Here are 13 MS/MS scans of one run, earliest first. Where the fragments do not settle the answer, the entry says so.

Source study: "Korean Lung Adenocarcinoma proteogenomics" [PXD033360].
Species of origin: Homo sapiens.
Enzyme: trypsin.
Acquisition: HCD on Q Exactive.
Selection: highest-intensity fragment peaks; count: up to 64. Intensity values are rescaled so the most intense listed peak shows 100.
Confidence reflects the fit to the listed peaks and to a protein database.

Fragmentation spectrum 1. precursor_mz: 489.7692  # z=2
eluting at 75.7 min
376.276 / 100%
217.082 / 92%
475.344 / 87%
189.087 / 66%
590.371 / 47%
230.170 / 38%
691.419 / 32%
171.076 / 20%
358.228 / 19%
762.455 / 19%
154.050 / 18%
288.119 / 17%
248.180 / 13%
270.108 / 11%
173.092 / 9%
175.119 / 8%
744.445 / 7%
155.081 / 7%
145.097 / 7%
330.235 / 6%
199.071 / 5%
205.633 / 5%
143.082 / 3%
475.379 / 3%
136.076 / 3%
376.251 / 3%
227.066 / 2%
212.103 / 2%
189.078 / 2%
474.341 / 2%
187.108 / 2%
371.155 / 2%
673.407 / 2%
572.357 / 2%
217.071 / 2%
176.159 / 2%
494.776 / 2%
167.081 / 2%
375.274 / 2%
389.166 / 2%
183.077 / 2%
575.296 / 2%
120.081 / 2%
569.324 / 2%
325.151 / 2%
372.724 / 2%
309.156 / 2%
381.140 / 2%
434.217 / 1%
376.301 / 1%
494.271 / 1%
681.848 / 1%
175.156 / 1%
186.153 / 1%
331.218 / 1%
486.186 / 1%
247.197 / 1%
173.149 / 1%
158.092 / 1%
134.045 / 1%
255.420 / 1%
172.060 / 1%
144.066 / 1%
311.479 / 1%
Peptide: SEATDVK[TMT6plex]
P(correct): 0.98
Next best: none found
Organism: Homo sapiens
Neutral mass: 977.524 Da
Peak identities: 145.10 internal-AT-CO; 155.08 internal-AT-H2O; 173.09 internal-AT; 189.09 a2; 199.07 b2-H2O; 217.08 b2; 230.17 tag ion; 270.11 b3-H2O; 288.12 b3; 371.16 b4-H2O; 372.72 y5-H2O^2+; 376.28 y1; 389.17 b4; 475.34 y2; 486.19 b5-H2O; 572.36 y3-H2O; 590.37 y3; 673.41 y4-H2O; 691.42 y4; 744.45 y5-H2O; 762.46 y5

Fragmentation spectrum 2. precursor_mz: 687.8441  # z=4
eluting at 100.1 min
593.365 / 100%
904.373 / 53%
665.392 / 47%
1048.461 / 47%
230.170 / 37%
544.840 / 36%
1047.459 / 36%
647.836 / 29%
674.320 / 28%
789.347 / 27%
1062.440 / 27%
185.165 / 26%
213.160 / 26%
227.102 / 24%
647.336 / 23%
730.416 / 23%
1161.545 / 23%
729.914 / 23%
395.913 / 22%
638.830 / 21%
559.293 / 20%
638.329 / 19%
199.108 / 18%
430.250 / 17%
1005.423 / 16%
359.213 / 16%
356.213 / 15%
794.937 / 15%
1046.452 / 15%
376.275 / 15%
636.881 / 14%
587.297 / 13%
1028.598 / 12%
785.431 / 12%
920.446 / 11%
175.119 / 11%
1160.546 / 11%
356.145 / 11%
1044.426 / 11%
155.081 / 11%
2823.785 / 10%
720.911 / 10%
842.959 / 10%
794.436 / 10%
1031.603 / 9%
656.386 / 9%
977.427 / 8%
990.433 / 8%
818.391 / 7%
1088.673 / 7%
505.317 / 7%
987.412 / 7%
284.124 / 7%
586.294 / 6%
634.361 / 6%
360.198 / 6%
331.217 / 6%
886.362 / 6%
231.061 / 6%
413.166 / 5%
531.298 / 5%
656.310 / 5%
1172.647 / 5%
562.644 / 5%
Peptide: [TMT6plex]-EAEDDDTGPEEGSPPK[TMT6plex]EEK[TMT6plex] isolated at M+2
P(correct): 0.99
Next best: none found
Organism: Homo sapiens
Neutral mass: 2747.347 Da (M+2 peak)
Peak identities: 155.08 internal-GP; 199.11 internal-PE-CO; 227.10 internal-PE; 230.17 tag ion; 231.06 internal-DD; 284.12 internal-GPE; 356.15 internal-PEE; 359.21 b1; 376.28 y1; 395.91 y6^3+; 413.17 internal-GPEE; 430.25 b2; 505.32 y2; 531.30 a3; 544.84 y5^2+; 559.29 b3; 593.37 y6^2+; 634.36 y3; 636.88 y7^2+; 656.31 b4-H2O; 656.39 y8-H2O^2+; 665.39 y8^2+; 674.32 b4; 720.91 y9-H2O^2+; 729.91 y9^2+; 730.42 y9^2+ isotope; 785.43 y10-H2O^2+; 789.35 b5; 794.44 y10^2+; 794.94 y10^2+ isotope; 842.96 y11^2+; 886.36 b6-H2O; 904.37 b6; 977.43 a7; 987.41 b7-H2O; 1005.42 b7; 1044.43 b8-H2O; 1062.44 b8; 1088.67 y5

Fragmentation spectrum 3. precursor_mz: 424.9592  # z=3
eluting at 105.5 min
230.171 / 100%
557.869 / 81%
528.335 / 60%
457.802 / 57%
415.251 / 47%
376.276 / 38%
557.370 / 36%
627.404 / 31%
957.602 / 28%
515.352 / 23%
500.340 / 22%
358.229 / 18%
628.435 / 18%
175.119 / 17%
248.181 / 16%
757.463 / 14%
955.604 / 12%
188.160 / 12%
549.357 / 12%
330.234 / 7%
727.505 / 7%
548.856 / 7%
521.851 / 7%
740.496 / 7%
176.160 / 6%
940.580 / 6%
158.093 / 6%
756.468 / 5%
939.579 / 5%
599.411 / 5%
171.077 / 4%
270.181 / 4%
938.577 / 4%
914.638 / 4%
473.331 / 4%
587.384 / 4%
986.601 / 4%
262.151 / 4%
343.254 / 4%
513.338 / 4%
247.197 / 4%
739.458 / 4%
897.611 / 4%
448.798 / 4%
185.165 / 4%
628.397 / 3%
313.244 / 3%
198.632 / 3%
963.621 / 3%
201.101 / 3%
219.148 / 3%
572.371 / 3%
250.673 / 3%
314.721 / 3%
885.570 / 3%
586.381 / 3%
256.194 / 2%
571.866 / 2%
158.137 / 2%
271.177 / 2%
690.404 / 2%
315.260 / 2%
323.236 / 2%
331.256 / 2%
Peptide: [TMT6plex]-QGLVIRK[TMT6plex] isolated at M+1
P(correct): 0.99
Next best: none found
Organism: Homo sapiens
Neutral mass: 1271.856 Da (M+1 peak)
Peak identities: 230.17 tag ion; 270.18 internal-GLV; 314.72 y3-NH3^2+; 323.24 y3^2+; 330.23 a1; 358.23 b1; 376.28 y1; 415.25 b2; 448.80 b6^2+; 500.34 a3; 515.35 y2-NH3; 528.34 b3; 599.41 a4; 627.40 b4; 628.44 y3-NH3; 727.51 y4-NH3; 897.61 y6-NH3; 914.64 y6

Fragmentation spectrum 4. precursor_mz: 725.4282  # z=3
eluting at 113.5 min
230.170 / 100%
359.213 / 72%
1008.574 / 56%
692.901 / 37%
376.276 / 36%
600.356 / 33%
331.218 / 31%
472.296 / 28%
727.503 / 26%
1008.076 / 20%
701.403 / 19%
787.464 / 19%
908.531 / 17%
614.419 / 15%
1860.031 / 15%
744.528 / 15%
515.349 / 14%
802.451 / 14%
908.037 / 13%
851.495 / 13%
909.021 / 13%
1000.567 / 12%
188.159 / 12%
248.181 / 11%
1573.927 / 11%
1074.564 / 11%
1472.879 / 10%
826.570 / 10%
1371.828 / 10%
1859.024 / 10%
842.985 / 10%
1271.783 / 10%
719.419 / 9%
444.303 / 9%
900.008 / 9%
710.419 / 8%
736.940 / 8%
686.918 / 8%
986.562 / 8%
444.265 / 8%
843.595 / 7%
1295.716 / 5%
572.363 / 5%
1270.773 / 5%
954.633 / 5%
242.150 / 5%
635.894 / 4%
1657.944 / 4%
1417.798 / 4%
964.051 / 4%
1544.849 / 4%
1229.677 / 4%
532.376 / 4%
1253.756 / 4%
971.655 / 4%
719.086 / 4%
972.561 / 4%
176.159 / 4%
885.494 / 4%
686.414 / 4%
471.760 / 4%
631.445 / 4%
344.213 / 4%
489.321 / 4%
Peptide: [TMT6plex]-EIQTTTGNQQVLVRK[TMT6plex] isolated at M+1
P(correct): 0.99
Next best: none found
Organism: Homo sapiens
Neutral mass: 2173.263 Da (M+1 peak)
Peak identities: 230.17 tag ion; 242.15 internal-IQ; 331.22 a1; 359.21 b1; 376.28 y1; 444.30 a2; 472.30 b2; 515.35 y2-NH3; 532.38 y2; 572.36 a3; 600.36 b3; 614.42 y3-NH3; 631.45 y3; 635.89 y9^2+; 686.41 y10^2+; 686.92 y10^2+ isotope; 701.40 b4; 719.09 precursor-H2O^3+; 719.42 precursor-NH3^3+; 727.50 y4-NH3; 736.94 y11^2+; 744.53 y4; 787.46 y12^2+; 802.45 b5; 826.57 y5-NH3; 842.99 y13-NH3^2+; 843.60 y5; 851.50 y13^2+; 885.49 b6-H2O; 908.04 y14^2+; 908.53 y14^2+ isotope; 954.63 y6-NH3; 971.66 y6; 1074.56 b8; 1253.76 y9-NH3; 1270.77 y9; 1271.78 y9 isotope; 1371.83 y10; 1472.88 y11; 1573.93 y12

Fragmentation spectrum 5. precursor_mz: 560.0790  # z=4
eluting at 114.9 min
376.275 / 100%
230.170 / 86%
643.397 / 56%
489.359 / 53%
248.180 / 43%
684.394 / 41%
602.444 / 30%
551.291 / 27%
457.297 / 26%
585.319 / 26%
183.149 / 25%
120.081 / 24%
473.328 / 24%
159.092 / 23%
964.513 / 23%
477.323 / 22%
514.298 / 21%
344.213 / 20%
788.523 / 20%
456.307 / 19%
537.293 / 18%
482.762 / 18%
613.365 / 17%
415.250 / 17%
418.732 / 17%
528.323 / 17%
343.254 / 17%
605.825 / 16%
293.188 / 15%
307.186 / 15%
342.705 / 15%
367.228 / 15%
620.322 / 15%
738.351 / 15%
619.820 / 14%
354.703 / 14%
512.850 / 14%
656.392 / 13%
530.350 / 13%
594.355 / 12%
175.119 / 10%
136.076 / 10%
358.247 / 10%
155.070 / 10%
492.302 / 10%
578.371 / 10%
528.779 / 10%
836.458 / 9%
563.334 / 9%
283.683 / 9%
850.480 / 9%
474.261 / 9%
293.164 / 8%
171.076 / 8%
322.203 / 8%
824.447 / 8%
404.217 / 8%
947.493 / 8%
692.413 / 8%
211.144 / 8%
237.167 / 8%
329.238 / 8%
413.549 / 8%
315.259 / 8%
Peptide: [TMT6plex]-NLHNQQHHPLWLIK[TMT6plex] isolated at M+1
P(correct): 0.99
Next best: none found
Organism: Homo sapiens
Neutral mass: 2236.287 Da (M+1 peak)
Peak identities: 159.09 imm(W); 230.17 tag ion; 344.21 b1; 354.70 b4^2+; 376.28 y1; 413.55 b8^3+; 418.73 b5^2+; 457.30 b2; 482.76 b6^2+; 489.36 y2; 551.29 b7^2+; 594.36 b3; 602.44 y3; 619.82 b8^2+; 620.32 b8^2+ isotope; 692.41 y9-NH3^2+; 788.52 y4; 836.46 b5; 947.49 b6-NH3; 964.51 b6

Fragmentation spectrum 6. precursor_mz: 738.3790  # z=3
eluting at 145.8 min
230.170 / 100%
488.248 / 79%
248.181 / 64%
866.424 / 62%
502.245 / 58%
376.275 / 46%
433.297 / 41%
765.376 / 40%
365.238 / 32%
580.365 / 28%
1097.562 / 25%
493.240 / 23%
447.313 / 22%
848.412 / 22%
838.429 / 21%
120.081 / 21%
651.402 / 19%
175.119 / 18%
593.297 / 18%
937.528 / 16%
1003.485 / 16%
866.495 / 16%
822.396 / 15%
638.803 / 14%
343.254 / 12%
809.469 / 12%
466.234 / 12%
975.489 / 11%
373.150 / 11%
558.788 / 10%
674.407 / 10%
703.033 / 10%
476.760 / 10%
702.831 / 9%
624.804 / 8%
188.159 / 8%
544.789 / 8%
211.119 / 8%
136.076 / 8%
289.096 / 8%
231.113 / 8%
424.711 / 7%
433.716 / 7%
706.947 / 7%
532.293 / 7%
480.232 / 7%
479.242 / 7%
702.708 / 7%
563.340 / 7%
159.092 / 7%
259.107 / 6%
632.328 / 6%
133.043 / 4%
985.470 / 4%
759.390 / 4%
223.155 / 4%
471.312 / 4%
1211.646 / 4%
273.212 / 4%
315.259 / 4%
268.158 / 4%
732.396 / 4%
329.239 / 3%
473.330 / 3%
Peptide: [TMT6plex]-QFN[Ammonia-loss]YTHIC[Carbamidomethyl]AGASAFGK[TMT6plex]
P(correct): 0.40
Next best: [TMT6plex]-Q[Ammonia-loss]FNYTHIC[Carbamidomethyl]AGASAFGK[TMT6plex] 0.35
The site of the modification is ambiguous.
Neutral mass: 2212.115 Da
Peak identities (best match): 120.08 imm(F); 133.04 imm(C(cam)); 136.08 imm(Y); 230.17 tag ion; 289.10 internal-C[Carbamidomethyl]AG; 376.28 y1; 433.30 y2; 493.24 b6-H2O^2+; 502.25 b6^2+; 558.79 b7^2+; 563.34 y3-NH3; 580.37 y3; 638.80 b8^2+; 651.40 y4; 702.83 b10^2+; 765.38 b4; 809.47 y6; 838.43 a5; 848.41 b5-H2O; 866.42 b5; 866.50 y7; 937.53 y8; 975.49 a6; 985.47 b6-H2O; 1003.49 b6; 1097.56 y9

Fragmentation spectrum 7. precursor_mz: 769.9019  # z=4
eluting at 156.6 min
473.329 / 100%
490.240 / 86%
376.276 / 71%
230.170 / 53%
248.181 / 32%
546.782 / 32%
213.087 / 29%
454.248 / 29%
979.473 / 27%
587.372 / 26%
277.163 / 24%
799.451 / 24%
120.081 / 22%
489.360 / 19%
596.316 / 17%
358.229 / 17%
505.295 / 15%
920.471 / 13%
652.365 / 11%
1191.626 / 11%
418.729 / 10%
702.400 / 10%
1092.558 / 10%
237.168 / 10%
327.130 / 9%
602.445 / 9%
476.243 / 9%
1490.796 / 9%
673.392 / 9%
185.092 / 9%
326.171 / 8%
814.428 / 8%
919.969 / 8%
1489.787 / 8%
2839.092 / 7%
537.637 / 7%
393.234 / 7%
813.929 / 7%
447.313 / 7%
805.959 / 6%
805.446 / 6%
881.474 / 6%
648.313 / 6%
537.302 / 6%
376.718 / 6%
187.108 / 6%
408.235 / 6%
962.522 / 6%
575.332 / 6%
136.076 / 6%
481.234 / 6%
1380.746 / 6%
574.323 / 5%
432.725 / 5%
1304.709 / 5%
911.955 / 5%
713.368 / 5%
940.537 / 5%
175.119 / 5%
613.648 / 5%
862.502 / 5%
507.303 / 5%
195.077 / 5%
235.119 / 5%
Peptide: [TMT6plex]-QFFM[Oxidation]EDIVLANHPDIFNPDNPK[TMT6plex] isolated at M+1
P(correct): 0.80
Next best: [TMT6plex]-QFFMEDIVLANHP[Oxidation]DIFNPDNPK[TMT6plex] isolated at M+1 0.05
The site of the modification is ambiguous.
Organism: Homo sapiens
Neutral mass: 3075.578 Da (M+1 peak)
Peak identities (best match): 120.08 imm(F); 230.17 tag ion; 237.17 y2^2+; 326.17 internal-PDI; 327.13 internal-NPD; 358.23 b1; 376.28 y1; 473.33 y2; 505.30 b2; 587.37 y3; 652.37 b3; 702.40 y4; 799.45 y5; 979.47 b6-CH4SO; 1092.56 b7-CH4SO; 1191.63 b8-CH4SO; 1304.71 b9-CH4SO; 1489.79 b11-CH4SO; 1490.80 b11-CH4SO isotope

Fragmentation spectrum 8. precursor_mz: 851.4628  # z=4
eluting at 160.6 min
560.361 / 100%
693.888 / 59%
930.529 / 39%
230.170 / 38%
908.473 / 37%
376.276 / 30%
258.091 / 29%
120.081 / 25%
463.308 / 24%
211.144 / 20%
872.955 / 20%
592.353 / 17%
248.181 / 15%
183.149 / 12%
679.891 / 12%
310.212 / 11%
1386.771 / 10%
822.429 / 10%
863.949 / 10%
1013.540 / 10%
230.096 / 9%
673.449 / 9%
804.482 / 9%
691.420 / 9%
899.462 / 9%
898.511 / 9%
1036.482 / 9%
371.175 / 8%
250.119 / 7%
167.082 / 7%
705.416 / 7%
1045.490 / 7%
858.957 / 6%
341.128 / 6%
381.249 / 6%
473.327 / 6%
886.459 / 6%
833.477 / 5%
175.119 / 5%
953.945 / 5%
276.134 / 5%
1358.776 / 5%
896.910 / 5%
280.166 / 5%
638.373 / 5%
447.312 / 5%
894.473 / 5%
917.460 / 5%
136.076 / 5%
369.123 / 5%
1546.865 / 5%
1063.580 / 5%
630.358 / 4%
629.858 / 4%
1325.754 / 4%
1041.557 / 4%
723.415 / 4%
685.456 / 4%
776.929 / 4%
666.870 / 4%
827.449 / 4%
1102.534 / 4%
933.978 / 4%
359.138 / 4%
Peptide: [TMT6plex]-SVLRPSQFGGQPC[Carbamidomethyl]TAPLVAFQPC[Carbamidomethyl]IPSK[TMT6plex] isolated at M+2
P(correct): 0.98
Next best: none found
Organism: Homo sapiens
Neutral mass: 3401.822 Da (M+2 peak)
Peak identities: 120.08 imm(F); 183.15 internal-PL-CO; 211.14 internal-PL; 230.10 internal-PC[Carbamidomethyl]-CO; 230.17 tag ion; 258.09 internal-PC[Carbamidomethyl]; 276.13 internal-QF; 310.21 internal-PLV; 341.13 internal-PC[Carbamidomethyl]T-H2O; 359.14 internal-PC[Carbamidomethyl]T; 371.18 internal-PC[Carbamidomethyl]I; 376.28 y1; 381.25 internal-APLV; 463.31 y2; 560.36 y3; 629.86 b10^2+; 630.36 b10^2+ isotope; 673.45 y4; 685.46 b4; 693.89 b11^2+; 822.43 b13^2+; 833.48 y5; 863.95 b14-H2O^2+; 872.96 b14^2+; 899.46 b15-H2O^2+; 908.47 b15^2+; 930.53 y6; 1013.54 b17^2+; 1041.56 y7-NH3; 1358.78 a11; 1386.77 b11

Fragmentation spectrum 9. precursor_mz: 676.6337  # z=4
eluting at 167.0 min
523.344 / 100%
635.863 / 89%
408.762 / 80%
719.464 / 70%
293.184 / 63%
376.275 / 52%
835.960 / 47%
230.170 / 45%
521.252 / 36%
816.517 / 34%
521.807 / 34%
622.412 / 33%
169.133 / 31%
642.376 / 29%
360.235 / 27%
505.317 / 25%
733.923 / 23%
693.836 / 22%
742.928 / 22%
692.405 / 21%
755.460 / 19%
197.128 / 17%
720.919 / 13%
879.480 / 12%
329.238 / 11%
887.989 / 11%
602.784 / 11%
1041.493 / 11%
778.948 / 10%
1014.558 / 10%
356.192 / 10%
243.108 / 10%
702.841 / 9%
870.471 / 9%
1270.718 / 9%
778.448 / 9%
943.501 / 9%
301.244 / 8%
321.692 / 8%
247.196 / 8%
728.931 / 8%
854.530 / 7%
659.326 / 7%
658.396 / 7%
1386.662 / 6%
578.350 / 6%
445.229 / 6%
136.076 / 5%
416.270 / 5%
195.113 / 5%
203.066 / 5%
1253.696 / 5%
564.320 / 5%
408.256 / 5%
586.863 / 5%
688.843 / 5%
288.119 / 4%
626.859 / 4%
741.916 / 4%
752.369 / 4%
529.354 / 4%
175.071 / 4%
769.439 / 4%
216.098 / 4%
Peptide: [TMT6plex]-VSLERLDLDLTADSQPPVFK[TMT6plex] isolated at M+2
P(correct): 0.95
Next best: none found
Organism: Homo sapiens
Neutral mass: 2702.506 Da (M+2 peak)
Peak identities: 169.13 internal-PV-CO; 175.07 internal-DS-CO; 195.11 internal-PP; 197.13 internal-PV; 203.07 internal-DS; 216.10 internal-SQ; 230.17 tag ion; 288.12 internal-TAD; 301.24 a1; 329.24 b1; 360.24 y4^2+; 376.28 y1; 408.76 y5^2+; 416.27 b2; 521.81 b7^2+; 523.34 y2; 529.35 b3; 578.35 b8^2+; 622.41 y3; 626.86 b9-H2O^2+; 635.86 b9^2+; 658.40 b4; 692.41 b10^2+; 719.46 y4; 733.92 b11-H2O^2+; 742.93 b11^2+; 769.44 b12-H2O^2+; 778.45 b12^2+; 778.95 b12^2+ isotope; 816.52 y5; 835.96 b13^2+; 870.47 b14-H2O^2+; 879.48 b14^2+; 943.50 b15^2+; 1253.70 b9-NH3; 1270.72 b9

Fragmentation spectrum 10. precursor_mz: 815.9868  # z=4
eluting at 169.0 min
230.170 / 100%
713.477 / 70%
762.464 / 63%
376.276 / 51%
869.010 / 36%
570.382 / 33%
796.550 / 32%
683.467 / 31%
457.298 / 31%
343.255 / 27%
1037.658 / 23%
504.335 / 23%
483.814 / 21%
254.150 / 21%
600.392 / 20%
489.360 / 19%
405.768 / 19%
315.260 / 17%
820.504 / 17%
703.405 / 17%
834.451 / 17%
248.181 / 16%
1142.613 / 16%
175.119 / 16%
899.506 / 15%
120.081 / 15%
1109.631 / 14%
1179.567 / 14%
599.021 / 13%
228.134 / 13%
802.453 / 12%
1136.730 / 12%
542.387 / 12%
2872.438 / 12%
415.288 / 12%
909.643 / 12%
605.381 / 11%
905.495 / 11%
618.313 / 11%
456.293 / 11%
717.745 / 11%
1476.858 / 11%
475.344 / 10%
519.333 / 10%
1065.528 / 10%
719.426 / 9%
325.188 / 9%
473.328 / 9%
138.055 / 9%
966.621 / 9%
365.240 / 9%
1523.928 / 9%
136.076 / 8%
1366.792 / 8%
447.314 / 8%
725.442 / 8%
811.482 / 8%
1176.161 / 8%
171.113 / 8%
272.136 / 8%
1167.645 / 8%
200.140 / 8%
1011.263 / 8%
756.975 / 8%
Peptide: [TMT6plex]-LNIIIIAEGAIDRN[Deamidated]GK[TMT6plex]PISSSYVK[TMT6plex] isolated at M+1
P(correct): 0.90
Next best: none found
Organism: Homo sapiens
Neutral mass: 3259.918 Da (M+1 peak)
Peak identities: 136.08 imm(Y); 230.17 tag ion; 315.26 a1; 343.26 b1; 376.28 y1; 457.30 b2; 475.34 y2; 542.39 a3; 570.38 b3; 599.02 y12^3+; 683.47 b4; 717.75 y16^3+; 725.44 y4; 762.46 y10^2+; 796.55 b5; 869.01 b14^2+; 899.51 y6; 1167.65 y18-NH3^2+; 1176.16 y18^2+; 1523.93 y10

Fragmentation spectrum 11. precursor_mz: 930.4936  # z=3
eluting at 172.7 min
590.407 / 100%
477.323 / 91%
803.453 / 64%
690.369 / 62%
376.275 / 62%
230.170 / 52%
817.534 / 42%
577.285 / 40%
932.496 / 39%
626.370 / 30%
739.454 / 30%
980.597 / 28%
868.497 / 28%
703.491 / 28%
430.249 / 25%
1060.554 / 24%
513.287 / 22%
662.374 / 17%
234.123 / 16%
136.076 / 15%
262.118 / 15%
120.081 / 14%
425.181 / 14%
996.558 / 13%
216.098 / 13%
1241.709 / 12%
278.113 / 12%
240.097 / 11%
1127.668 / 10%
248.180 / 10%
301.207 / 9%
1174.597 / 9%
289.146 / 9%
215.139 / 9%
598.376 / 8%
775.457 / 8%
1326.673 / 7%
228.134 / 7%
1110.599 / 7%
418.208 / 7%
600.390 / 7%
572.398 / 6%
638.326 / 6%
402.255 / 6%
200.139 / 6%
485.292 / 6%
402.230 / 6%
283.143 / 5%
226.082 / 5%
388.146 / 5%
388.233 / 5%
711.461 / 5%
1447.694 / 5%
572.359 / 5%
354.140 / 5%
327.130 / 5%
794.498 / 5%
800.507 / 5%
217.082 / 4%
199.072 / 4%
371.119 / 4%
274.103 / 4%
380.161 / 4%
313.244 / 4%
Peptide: [TMT6plex]-AEM[Oxidation]IIEQNTDGVNFYNILTK[TMT6plex] isolated at M+2
P(correct): 0.99
Next best: none found
Organism: Homo sapiens
Neutral mass: 2788.459 Da (M+2 peak)
Peak identities: 120.08 imm(F); 136.08 imm(Y); 199.07 internal-TD-H2O; 200.14 internal-NI-CO; 215.14 internal-LT; 216.10 internal-NT; 217.08 internal-TD; 228.13 internal-NI; 230.17 tag ion; 234.12 internal-NF-CO; 262.12 internal-NF; 274.10 internal-TDG; 278.11 internal-YN; 301.21 b1; 376.28 y1; 388.15 internal-NTDG; 402.26 a2; 418.21 internal-GVNF; 425.18 internal-NFY; 430.25 b2; 477.32 y2; 513.29 b3-CH4SO; 572.40 y3-H2O; 577.29 b3; 590.41 y3; 626.37 b4-CH4SO; 662.37 y9-NH3^2+; 690.37 b4; 703.49 y4; 739.45 b5-CH4SO; 775.46 a5; 800.51 y5-NH3; 803.45 b5; 817.53 y5; 868.50 b6-CH4SO; 932.50 b6; 980.60 y6; 996.56 b7-CH4SO; 1060.55 b7; 1110.60 b8-CH4SO; 1127.67 y7; 1174.60 b8; 1241.71 y8; 1326.67 b10-CH4SO; 1447.69 b11

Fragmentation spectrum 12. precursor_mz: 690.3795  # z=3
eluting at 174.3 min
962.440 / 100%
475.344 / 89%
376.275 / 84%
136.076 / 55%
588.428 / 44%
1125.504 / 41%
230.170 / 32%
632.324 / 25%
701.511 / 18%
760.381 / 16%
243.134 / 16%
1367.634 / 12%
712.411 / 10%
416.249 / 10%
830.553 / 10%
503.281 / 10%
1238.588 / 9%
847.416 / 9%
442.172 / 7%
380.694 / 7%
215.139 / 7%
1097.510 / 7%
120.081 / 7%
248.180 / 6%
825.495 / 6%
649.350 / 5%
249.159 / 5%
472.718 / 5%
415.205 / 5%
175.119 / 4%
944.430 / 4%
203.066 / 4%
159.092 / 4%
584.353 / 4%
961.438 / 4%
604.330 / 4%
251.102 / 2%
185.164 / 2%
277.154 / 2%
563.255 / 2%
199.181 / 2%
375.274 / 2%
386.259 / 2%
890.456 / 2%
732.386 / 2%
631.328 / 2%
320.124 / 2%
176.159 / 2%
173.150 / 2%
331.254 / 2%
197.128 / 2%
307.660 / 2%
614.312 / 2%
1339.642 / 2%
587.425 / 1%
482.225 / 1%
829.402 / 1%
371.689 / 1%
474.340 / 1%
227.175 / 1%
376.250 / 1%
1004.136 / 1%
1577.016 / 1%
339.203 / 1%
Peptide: [TMT6plex]-WSEQSDYLELLVK[TMT6plex] isolated at M+1
P(correct): 0.90
Next best: none found
Organism: Homo sapiens
Neutral mass: 2068.117 Da (M+1 peak)
Peak identities: 136.08 imm(Y); 159.09 imm(W); 199.18 internal-LL-CO; 203.07 internal-SD; 215.14 internal-LE-CO; 227.18 internal-LL; 230.17 tag ion; 243.13 internal-LE; 249.16 internal-YL-CO; 277.15 internal-YL; 376.28 y1; 416.25 b1; 475.34 y2; 503.28 b2; 588.43 y3; 604.33 a3; 614.31 b3-H2O; 632.32 b3; 701.51 y4; 732.39 a4; 760.38 b4; 829.40 b5-H2O; 830.55 y5; 847.42 b5; 944.43 b6-H2O; 962.44 b6; 1097.51 a7; 1125.50 b7; 1238.59 b8; 1339.64 a9; 1367.63 b9

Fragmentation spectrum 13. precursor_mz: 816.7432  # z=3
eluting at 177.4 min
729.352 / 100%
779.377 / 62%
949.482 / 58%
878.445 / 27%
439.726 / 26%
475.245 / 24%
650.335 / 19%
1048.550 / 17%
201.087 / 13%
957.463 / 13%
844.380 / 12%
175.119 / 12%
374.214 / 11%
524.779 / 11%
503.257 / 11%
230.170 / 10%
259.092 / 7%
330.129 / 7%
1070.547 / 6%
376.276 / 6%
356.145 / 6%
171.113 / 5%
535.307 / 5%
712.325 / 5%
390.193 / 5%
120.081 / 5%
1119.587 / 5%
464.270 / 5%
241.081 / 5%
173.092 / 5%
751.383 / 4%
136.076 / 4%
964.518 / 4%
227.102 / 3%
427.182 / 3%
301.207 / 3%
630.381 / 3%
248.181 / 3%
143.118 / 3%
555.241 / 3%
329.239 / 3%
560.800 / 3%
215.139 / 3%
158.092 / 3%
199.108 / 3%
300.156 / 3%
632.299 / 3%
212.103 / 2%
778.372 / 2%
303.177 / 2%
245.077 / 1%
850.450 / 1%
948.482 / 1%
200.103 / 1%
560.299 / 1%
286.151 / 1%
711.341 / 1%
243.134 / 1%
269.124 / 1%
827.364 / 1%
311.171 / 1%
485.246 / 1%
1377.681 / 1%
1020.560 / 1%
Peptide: [TMT6plex]-AYADEVAVAEELLDPEEAQR isolated at M+1
P(correct): 0.99
Next best: none found
Organism: Homo sapiens
Neutral mass: 2447.208 Da (M+1 peak)
Peak identities: 136.08 imm(Y); 143.12 internal-VA-CO; 158.09 y1-NH3; 171.11 internal-VA; 173.09 internal-AE-CO; 175.12 y1; 199.11 internal-PE-CO; 200.10 internal-AQ; 201.09 internal-AE; 215.14 internal-EL-CO; 227.10 internal-PE; 230.17 tag ion; 241.08 internal-EE-H2O; 243.13 internal-EL; 245.08 internal-DE; 259.09 internal-EE; 286.15 y2-NH3; 300.16 internal-EVA; 301.21 b1; 303.18 y2; 330.13 internal-AEE; 356.15 internal-PEE; 374.21 y3; 427.18 internal-PEEA; 464.27 b2; 485.25 y4-H2O; 503.26 y4; 535.31 b3; 555.24 internal-PEEAQ; 632.30 y5; 650.34 b4; 711.34 y6-H2O; 712.33 y6-NH3; 729.35 y6; 751.38 a5; 779.38 b5; 844.38 y7; 850.45 a6; 878.45 b6; 949.48 b7; 957.46 y8; 1020.56 a8; 1048.55 b8; 1070.55 y9; 1119.59 b9; 1377.68 b11